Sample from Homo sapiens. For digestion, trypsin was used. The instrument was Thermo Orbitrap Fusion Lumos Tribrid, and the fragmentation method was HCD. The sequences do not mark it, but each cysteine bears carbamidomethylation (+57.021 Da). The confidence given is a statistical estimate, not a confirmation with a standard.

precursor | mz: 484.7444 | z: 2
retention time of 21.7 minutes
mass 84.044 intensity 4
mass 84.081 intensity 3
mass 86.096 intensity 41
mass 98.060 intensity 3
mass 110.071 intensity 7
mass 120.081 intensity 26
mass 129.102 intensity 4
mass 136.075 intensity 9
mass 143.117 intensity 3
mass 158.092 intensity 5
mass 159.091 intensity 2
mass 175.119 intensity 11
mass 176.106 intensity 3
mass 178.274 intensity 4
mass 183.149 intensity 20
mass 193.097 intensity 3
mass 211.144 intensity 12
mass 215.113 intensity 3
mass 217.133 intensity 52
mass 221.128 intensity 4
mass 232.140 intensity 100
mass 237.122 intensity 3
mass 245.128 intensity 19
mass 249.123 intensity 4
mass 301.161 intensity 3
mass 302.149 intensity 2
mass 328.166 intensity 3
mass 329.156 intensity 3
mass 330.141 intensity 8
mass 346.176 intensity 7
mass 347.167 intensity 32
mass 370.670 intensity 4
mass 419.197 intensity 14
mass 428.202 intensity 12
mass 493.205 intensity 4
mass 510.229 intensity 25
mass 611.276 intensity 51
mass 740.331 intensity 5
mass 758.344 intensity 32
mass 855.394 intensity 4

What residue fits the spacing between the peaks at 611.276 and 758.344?
Delta = 147.068; match: phenylalanine (F) (residue mass 147.068).

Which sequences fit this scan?
- LPFTQHPE (prob. 98%)

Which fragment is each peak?
| m/z | ion |
|---|---|
| 84.044 | immonium E-H2O |
| 86.096 | immonium L/I |
| 110.071 | immonium H |
| 120.081 | immonium F |
| 183.149 | a2 |
| 211.144 | b2 |
| 217.133 | int(PF-CO) |
| 221.128 | int(FT-CO) |
| 245.128 | int(PF) |
| 249.123 | int(FT) |
| 328.166 | int(PFT-H2O) |
| 346.176 | int(PFT) |
| 370.670 | y6-H2O²⁺ |
| 419.197 | y7-H2O²⁺ |
| 428.202 | y7²⁺ |
| 493.205 | y4-NH3 |
| 510.229 | y4 |
| 611.276 | y5 |
| 740.331 | y6-H2O |
| 758.344 | y6 |
| 855.394 | y7 |

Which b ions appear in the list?
b2.

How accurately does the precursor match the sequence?
Taking 484.7454 as the calculated m/z, the error equals -2.1 ppm.

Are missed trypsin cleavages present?
Count: 0.